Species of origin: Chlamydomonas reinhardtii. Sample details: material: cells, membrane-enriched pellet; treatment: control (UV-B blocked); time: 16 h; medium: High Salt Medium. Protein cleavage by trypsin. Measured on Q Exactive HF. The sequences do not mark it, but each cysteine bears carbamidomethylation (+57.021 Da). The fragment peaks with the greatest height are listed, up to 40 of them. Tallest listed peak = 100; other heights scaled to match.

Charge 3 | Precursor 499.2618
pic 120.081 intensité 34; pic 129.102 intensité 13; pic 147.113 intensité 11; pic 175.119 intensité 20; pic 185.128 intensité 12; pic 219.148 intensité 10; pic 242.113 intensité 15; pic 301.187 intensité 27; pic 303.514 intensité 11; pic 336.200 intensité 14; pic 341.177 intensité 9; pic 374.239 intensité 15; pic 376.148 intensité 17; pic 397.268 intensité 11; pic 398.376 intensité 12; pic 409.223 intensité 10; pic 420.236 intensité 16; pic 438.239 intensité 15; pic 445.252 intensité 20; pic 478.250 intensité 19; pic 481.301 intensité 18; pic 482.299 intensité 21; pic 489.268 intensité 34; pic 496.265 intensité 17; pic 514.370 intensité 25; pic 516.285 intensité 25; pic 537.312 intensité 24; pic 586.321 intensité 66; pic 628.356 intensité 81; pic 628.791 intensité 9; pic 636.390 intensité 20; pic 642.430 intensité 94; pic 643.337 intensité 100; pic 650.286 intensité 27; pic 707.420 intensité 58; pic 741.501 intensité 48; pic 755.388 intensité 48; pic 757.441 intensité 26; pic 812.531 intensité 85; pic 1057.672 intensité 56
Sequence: GAPDYWVAVVHPGK
Confidence in the match: very likely, 90%
Elemental formula: C71H102N18O18; Calculated monoisotopic mass: 1494.7619 Da; Error: +1.1 ppm; Backbone bonds with an ion: 6 of 13; From protein: Large ribosomal subunit protein uL16c (rpl16, P05726); Residues: 88-101; Species: Chlamydomonas reinhardtii; Precursor neutral mass: 1494.764 Da; Stretches of unproven order: G1-V7, P12-G13
Peak identities: 147.113 (y1) | 301.187 (y3) | 438.239 (y4) | 537.312 (y5) | 636.390 (y6) | 707.420 (y7) | 129.102 (y1-H2O) | 420.236 (y4-H2O)